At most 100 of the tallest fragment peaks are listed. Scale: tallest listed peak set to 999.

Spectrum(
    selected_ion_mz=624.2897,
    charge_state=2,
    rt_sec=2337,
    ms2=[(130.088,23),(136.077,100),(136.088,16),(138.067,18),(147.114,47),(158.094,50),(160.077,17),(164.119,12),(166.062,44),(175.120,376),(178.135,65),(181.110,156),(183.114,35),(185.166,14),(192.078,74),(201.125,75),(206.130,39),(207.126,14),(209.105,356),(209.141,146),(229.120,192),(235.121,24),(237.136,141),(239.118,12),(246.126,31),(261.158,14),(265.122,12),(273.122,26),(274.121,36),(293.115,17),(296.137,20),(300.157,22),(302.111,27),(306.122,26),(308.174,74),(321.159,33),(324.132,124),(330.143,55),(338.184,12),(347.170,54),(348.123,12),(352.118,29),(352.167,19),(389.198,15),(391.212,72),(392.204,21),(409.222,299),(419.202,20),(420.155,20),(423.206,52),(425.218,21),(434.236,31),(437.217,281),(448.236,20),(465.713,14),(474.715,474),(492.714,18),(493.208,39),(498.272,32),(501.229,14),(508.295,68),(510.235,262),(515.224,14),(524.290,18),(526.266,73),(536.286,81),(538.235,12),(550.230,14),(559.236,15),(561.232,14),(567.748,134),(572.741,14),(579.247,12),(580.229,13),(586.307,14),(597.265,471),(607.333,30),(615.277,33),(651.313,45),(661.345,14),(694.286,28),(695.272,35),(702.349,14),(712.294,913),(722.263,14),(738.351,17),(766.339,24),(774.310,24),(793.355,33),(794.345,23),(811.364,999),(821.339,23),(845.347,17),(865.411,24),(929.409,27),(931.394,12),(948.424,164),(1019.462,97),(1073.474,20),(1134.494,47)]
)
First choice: LDAHVDSYGDR
Confidence: secure
Formula: C52H78N16O20; Theoretical neutral mass: 1246.5578 Da; Explained intensity: 82%; Backbone bonds with an ion: 9 of 10; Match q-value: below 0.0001; Order not shown by the fragments: G9-D10
Assignments: y7 = 811.364, y6 = 712.294, y8²⁺ = 474.715, y5 = 597.265, y1 = 175.120, AH internal = 209.105, a4 = 409.222, b4 = 437.217, y4 = 510.235, b2 = 229.120, y8 = 948.424, AH-CO internal = 181.110, HV-CO internal = 209.141, HV internal = 237.136, y10²⁺ = 567.748, DAH internal = 324.132, imm. Y = 136.077, y9 = 1019.462, b5 = 536.286, a2 = 201.125, AHV internal = 308.174, a5 = 508.295, y3-NH3 = 330.143, y3 = 347.170, y1-NH3 = 158.094, y10 = 1134.494, b6 = 651.313, y4-NH3 = 493.208, y6-NH3 = 695.272, y7-H2O = 793.355, y6-H2O = 694.286, y2-NH3 = 273.122, y7-NH3 = 794.345, b3 = 300.157, b4-H2O = 419.202, HVD internal = 352.167, b7 = 738.351, y10-NH3²⁺ = 559.236, y9-H2O²⁺ = 501.229, y8-H2O²⁺ = 465.713, y8-NH3 = 931.394

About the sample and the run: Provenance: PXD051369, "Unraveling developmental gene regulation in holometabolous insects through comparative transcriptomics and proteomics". The sample is from Bombyx mori. Proteolysis: trypsin. Setup: Orbitrap Exploris 480, HCD.